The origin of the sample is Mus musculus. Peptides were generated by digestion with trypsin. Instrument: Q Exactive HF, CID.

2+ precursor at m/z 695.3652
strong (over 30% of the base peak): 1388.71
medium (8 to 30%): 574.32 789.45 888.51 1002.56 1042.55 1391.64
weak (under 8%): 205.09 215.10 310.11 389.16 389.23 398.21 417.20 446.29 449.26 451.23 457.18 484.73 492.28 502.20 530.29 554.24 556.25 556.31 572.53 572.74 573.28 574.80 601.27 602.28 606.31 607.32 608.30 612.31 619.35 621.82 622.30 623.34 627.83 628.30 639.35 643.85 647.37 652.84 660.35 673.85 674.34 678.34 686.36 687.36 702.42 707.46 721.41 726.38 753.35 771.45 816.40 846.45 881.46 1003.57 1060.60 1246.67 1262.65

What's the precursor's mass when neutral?
Result 1388.716 Da; calc: (m/z − 1.00728) × 2.

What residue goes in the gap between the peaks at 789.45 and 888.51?
The two peaks differ by 99.06; this matches valine (V), residue mass 99.07.

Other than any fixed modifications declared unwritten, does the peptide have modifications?
No, there is none to report.

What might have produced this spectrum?
SGWGNVSKPAGTTK (99%)

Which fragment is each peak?
502.20 (b5), 530.29 (y11++), 556.31 (y6-H2O), 573.28 (a6), 574.32 (y6), 601.27 (b6), 622.30 (b13++), 623.34 (y12++), 686.36 (prec-H2O++), 702.42 (y7), 771.45 (y8-H2O), 789.45 (y8), 816.40 (b8), 888.51 (y9), 1002.56 (y10), 1042.55 (y11-NH3)

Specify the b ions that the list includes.
b5, b6, b8 and b13.

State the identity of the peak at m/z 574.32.
m/z: 574.32 | Ion: y6 | Description: the last 6 residues (PAGTTK), charge 1+

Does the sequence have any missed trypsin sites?
Missed sites: 0.